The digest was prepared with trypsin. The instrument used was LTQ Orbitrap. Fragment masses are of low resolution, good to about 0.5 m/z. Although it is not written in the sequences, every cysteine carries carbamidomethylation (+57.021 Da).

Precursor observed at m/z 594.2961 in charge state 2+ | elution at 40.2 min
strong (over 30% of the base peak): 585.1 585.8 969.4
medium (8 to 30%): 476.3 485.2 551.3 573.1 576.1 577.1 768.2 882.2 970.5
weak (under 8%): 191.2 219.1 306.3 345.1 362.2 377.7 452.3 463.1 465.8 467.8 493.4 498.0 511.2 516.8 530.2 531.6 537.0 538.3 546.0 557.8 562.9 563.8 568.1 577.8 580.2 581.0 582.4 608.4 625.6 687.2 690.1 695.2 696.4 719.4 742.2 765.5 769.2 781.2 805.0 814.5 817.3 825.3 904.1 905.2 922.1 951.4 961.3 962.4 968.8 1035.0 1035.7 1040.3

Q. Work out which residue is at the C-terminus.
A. The residue is lysine (K).

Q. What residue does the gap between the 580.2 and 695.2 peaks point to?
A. The spacing of 115.0 matches aspartate (D), whose residue mass is 115.0.

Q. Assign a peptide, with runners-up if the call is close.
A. FASGGCDNLIK(+6.02) (near certain, 99%)

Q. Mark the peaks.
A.
ion	m/z
a(2)	191.2
b(2)	219.1
b(4)-H2O	345.1
y(3)-NH3	362.2
y(4)-NH3 or y(9)-H2O(2+)	476.3
y(9)(2+)	485.2
y(4)	493.4
b(6)	580.2
prec-H2O(2+)	585.1
y(5)	608.4
b(7)	695.2
y(6)	768.2
y(6) iso1	769.2
y(7)	825.3
y(8)	882.2
y(9)-H2O	951.4
y(9)	969.4
y(9) iso1	970.5
y(10)	1040.3

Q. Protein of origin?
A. Protein SEC13 homolog (Sec13, Q9D1M0), residues 182 to 192.